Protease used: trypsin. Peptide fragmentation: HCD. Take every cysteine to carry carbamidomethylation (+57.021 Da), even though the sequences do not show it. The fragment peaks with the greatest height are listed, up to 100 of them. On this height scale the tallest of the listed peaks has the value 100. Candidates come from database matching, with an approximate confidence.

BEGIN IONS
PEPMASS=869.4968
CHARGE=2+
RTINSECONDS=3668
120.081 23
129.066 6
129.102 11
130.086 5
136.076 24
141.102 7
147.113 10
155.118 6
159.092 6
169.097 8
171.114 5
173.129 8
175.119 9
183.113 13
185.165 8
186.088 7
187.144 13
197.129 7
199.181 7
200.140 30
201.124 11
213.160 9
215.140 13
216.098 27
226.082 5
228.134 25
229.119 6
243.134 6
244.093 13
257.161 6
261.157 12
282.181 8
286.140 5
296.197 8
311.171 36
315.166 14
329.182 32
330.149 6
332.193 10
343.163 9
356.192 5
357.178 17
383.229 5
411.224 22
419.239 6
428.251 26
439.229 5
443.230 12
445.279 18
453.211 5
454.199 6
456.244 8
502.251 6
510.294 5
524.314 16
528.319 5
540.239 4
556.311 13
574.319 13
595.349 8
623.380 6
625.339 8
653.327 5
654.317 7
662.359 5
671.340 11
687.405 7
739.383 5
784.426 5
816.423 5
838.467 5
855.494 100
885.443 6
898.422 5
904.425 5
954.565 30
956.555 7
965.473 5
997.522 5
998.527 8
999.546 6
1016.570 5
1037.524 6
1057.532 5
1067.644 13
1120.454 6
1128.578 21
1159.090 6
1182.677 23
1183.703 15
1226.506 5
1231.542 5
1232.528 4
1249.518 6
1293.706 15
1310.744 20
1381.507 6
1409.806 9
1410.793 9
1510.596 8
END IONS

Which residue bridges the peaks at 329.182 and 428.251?
They sit 99.069 apart, and that matches valine (V) (residue mass 99.068).

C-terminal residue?
Lysine, written K.

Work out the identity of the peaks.
m/z 147.113: y1 +K
m/z 261.157: y2 +N
m/z 332.193: y3 +A
m/z 445.279: y4 +L
m/z 574.319: y5 +E
m/z 687.405: y6 +L
m/z 855.494: y8 +PA
m/z 954.565: y9 +V
m/z 1067.644: y10 +I
m/z 1182.677: y11 +D
m/z 1310.744: y12 +Q
m/z 1409.806: y13 +V
m/z 201.124: b2 +IS
m/z 329.182: b3 +Q
m/z 428.251: b4 +V
m/z 556.311: b5 +Q
m/z 671.340: b6 +D
m/z 784.426: b7 +I
m/z 1293.706: b12
m/z 129.102: y1-H2O
m/z 130.086: y1-NH3
m/z 315.166: y3-NH3
m/z 838.467: y8-NH3
m/z 183.113: b2-H2O
m/z 311.171: b3-H2O
m/z 411.224: b4-NH3
m/z 653.327: b6-H2O
m/z 654.317: b6-NH3
m/z 173.129: a2
m/z 141.102: PA-CO internal
m/z 169.097: PA internal
m/z 185.165: IV-CO internal
m/z 186.088: AN internal
m/z 197.129: VP internal
m/z 200.140: QV-CO internal
m/z 213.160: IV internal
m/z 215.140: LE-CO internal
m/z 216.098: SQ internal
m/z 228.134: QV internal
m/z 229.119: DI internal
m/z 243.134: LE internal
m/z 244.093: QD internal
m/z 282.181: PAL internal
m/z 343.163: VQD internal
m/z 356.192: QVQ internal
m/z 357.178: QDI internal
m/z 456.244: VQDI internal
m/z 595.349: PALELA internal

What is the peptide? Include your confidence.
ISQVQDIVPALELANK 0.99

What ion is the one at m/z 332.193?
The peak at m/z 332.193 comes from y3, that is, the last 3 residues (ANK), charge 1+.

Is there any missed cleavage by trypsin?
The peptide contains none.